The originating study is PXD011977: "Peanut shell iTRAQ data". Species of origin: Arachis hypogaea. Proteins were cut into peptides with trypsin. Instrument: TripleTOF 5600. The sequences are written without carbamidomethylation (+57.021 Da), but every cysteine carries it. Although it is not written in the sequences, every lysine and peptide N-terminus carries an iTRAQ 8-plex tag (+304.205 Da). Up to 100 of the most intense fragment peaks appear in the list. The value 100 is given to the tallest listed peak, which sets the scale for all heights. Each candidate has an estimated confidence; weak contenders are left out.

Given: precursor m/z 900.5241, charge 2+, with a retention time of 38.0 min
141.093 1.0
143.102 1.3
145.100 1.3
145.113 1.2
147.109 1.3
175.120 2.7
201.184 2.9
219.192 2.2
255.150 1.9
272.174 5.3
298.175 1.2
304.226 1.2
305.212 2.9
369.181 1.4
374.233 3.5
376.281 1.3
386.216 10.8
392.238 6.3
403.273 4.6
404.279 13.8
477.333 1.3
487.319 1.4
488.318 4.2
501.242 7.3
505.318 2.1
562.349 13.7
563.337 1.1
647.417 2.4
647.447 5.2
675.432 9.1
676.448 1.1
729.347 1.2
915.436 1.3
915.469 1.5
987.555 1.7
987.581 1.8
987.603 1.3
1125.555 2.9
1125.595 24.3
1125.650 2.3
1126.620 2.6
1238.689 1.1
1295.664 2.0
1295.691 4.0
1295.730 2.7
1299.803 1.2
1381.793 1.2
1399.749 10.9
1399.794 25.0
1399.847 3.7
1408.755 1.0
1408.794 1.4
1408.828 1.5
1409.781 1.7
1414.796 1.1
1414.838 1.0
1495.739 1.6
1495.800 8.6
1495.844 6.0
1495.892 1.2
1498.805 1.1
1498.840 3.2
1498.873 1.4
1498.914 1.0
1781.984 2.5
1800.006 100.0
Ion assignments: 175.120 y1, 272.174 y2, 386.216 y3, 501.242 y4, 729.347 y6, 915.469 y8, 1125.595 y10, 1238.689 y11, 1295.691 y12, 1408.794 y13, 392.238 b1, 562.349 b3, 675.432 b4, 1299.803 b10, 1414.796 b11, 255.150 y2-NH3, 487.319 b2-H2O, 477.333 a2, 298.175 int PLS, 305.212 tag ion
Interpretation: SLGIPLSVLDDNPR
Assignment confidence: 99%
Modifications: only the fixed ones | Formula: C72[13C]7H134N21[15N]O25 | Monoisotopic mass: 1799.0096 Da | Matched intensity: 29% | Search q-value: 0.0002 | Observed mass: 1799.034 Da